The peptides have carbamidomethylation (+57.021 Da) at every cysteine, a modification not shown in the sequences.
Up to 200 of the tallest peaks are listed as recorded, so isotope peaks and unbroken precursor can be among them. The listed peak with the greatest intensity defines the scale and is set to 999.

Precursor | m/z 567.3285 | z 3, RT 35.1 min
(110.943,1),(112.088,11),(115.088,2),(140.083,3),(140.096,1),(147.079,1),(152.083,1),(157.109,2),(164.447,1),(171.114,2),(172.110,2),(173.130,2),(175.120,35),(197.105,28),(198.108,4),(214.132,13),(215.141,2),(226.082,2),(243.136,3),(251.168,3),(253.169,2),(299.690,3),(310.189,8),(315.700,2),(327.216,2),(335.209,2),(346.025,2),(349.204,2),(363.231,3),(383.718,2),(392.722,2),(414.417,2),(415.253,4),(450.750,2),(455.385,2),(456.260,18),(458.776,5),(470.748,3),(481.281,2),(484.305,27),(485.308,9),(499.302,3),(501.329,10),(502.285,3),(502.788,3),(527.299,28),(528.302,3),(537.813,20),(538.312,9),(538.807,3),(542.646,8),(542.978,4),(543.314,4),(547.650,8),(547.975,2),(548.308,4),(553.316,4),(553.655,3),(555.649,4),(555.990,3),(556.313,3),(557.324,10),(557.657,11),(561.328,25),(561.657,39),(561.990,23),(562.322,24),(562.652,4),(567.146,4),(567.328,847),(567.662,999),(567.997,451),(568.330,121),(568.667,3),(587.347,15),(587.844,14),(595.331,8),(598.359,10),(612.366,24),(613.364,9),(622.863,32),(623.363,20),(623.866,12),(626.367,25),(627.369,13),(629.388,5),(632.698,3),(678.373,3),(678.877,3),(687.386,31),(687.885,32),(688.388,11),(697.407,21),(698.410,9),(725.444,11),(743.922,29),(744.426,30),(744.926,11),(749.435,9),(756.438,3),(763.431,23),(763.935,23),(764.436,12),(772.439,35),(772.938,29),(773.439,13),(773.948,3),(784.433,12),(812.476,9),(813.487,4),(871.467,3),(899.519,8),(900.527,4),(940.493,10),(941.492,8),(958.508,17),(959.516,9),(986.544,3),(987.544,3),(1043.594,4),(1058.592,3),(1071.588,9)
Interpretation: GRIEAVASSSLQGLRR
How sure: 0.99
Other possibilities: none in contention
Modifications: none
Calculated monoisotopic mass: 1698.9489 Da
Precursor mass error: +8.7 ppm
Matched intensity: 93%
Cleavages seen: 12 of 15
Protein: Nyctalopin (NYX, Q9GZU5)
Organism: Homo sapiens
Precursor neutral mass: 1698.964 Da
Peak labels: R-NH3 immonium at 112.088, y1-H2O at 157.109, internal AV at 171.114, y1 at 175.120, b2-NH3 at 197.105, b2-NH3 13C at 198.108, b2 at 214.132, internal IE-CO at 215.141, internal IE at 243.136, y4++ at 251.168, b3-NH3 at 310.189, b3 at 327.216, b7++ at 349.204, y6-NH3++ at 363.231, b8-H2O++ at 383.718, b8++ at 392.722, y7++ at 415.253, b4 at 456.260, y8++ at 458.776, b10-H2O++ at 470.748, y4-NH3 at 484.305, y4-NH3 13C at 485.308, a5 at 499.302, y4 at 501.329, y9++ at 502.285, y9++ 13C at 502.788, b5 at 527.299, b5 13C at 528.302, y10++ at 537.813, y10++ 13C at 538.312, precursor-H2O+++ at 561.328, precursor-NH3+++ at 561.657, precursor-NH3+++ 13C at 561.990, precursor-NH3+++ 13C2 at 562.322, precursor-NH3+++ 13C3 at 562.652, precursor+++ at 567.328, precursor+++ 13C at 567.662, precursor+++ 13C2 at 567.997, precursor+++ 13C3 at 568.330, y11++ at 587.347, y11++ 13C at 587.844, y5-NH3 at 612.366, y5-NH3 13C at 613.364, y12++ at 622.863, y12++ 13C at 623.363, y12++ 13C2 at 623.866, b6 at 626.367, b6 13C at 627.369, y5 at 629.388, y13-H2O++ at 678.373, y13-H2O++ 13C at 678.877, y13++ at 687.386, y13++ 13C at 687.885, y13++ 13C2 at 688.388, b7 at 697.407, b7 13C at 698.410, y6-NH3 at 725.444, y14++ at 743.922, y14++ 13C at 744.426, y14++ 13C2 at 744.926, a8 at 756.438, b15++ at 763.431, b15++ 13C at 763.935, b15++ 13C2 at 764.436, b8 at 784.433, y7-NH3 at 812.476, b9 at 871.467, y8-NH3 at 899.519, y8-NH3 13C at 900.527, b10-H2O at 940.493, b10-H2O 13C at 941.492, b10 at 958.508, b10 13C at 959.516, y9-NH3 at 986.544, y9-NH3 13C at 987.544, a11 at 1043.594, b11 at 1071.588

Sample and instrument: Organism(s): Homo sapiens. Digest: trypsin. Fragmented by HCD.